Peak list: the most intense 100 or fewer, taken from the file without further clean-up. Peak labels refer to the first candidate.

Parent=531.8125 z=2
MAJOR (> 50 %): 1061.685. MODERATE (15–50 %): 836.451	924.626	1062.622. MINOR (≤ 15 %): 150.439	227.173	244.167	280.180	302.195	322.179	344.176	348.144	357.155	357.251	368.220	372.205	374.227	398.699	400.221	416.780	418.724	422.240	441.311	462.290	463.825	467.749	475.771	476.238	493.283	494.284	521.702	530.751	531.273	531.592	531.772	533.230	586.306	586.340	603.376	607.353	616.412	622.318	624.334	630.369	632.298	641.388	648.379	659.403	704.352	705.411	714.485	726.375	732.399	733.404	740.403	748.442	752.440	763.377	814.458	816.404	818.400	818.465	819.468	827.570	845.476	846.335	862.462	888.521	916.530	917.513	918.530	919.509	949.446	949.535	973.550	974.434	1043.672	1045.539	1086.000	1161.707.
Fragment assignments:
422.240	y3
493.283	y4
622.318	y5
836.451	y6
418.724	y6^2
949.535	y7
227.173	b2
441.311	b3
641.388	b5
916.530	b7
888.521	a7
1062.622	parent
Top hit: LLK(+86.04)EAFQK (confidence 0.90)
Mods: hydroxyisobutyrylation on K3
Precursor mass error: -1.6 ppm
Bond coverage: 6 of 7
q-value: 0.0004
From protein: Aldose reductase-related protein 2 (Akr1b8, P45377)
Residues: 88-95
Observed mass: 1061.610 Da

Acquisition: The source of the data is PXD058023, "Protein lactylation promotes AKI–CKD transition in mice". Sample organism: Mus musculus. Conditions of this sample: material: kidney. Digestion was done with trypsin. Acquisition was done on timsTOF Pro. Fragments with a clear isotope pattern were recalculated as singly charged ions.